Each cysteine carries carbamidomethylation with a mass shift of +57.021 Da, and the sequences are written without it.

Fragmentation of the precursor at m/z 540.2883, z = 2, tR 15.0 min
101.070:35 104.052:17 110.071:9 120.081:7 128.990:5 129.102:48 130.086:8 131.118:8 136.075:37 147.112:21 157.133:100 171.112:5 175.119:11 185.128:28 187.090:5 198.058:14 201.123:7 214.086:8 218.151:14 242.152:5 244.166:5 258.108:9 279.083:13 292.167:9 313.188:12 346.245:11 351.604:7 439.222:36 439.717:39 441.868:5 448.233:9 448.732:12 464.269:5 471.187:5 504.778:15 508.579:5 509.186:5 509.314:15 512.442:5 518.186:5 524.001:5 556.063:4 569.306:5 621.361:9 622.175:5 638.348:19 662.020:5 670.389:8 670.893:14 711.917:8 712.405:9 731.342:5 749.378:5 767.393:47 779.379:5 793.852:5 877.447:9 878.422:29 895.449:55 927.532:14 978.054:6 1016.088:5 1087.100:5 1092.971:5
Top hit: ALQEEYKAK
How sure: 0.99
Molecular formula: C48H78N12O16; Mass error: -3.5 ppm; Backbone bonds with an ion: 8 of 8; Taxon: Homo sapiens; Observed mass: 1078.562 Da; Residues the ladder does not order: none
Fragment annotation:
101.070	imm. Q
129.102	y1-H2O
130.086	y1-NH3
136.075	imm. Y
147.112	y1
157.133	a2
185.128	b2
201.123	y2-NH3
218.151	y2
242.152	internal LQ
258.108	internal QE
292.167	internal YK
313.188	b3
346.245	y3
439.222	y7-H2O²⁺
439.717	y7-NH3²⁺
448.233	y7²⁺
504.778	y8²⁺
509.314	y4
638.348	y5
749.378	y6-H2O
767.393	y6
877.447	y7-H2O
878.422	y7-NH3
895.449	y7

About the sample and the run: organism=Homo sapiens. The enzyme used for digestion was trypsin. Peptides were fragmented with HCD.